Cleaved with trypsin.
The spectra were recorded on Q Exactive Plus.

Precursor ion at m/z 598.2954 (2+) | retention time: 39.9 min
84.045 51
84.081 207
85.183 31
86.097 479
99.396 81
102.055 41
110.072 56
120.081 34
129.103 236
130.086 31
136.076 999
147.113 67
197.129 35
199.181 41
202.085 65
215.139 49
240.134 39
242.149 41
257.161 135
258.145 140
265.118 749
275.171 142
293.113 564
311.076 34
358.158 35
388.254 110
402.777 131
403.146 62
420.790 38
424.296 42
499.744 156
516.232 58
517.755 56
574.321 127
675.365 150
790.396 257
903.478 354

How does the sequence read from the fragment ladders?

The uncharged mass of the precursor at m/z 598.2954 (2+) is 1194.576 Da.

y ions in order from the C-terminus, measured from water plus a proton (19.018):
y1 147.113: +128.095 = K
y2 275.171: +128.058 = Q
y3 388.254: +113.083 = L/I
y? 574.321: +186.067 = a mass that would fit W, or A + D, or E + G
y? 675.365: +101.044 = T
y? 790.396: +115.031 = D
y? 903.478: +113.082 = L/I
Mass difference, last y ion to MH+: 292.11 = a mass that would fit E + Y

Putting the steps together: (292.11 Da)LDT(186.067 Da)LQK. This is not a full sequence. L is written for L/I.

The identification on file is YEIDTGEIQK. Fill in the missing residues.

YE accounts for the 292.11 gap (calc. 292.106).
GE accounts for the 186.067 gap (calc. 186.064).
Total: 1194.577 Da calculated, 1194.576 Da from the precursor.

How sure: almost certain, 99%
Matched peaks:
ion	m/z
immonium E-H2O	84.045
immonium K-NH3	84.081
immonium L/I	86.097
immonium E	102.055
y(1)-H2O	129.103
y(1)-NH3	130.086
immonium Y	136.076
y(1)	147.113
internal IQ	242.149
y(2)-H2O	257.161
y(2)-NH3	258.145
a(2)	265.118
y(2)	275.171
b(2)	293.113
internal EID	358.158
y(3)	388.254
internal DTGE	403.146
y(5)	574.321
y(6)	675.365
y(7)	790.396
y(8)	903.478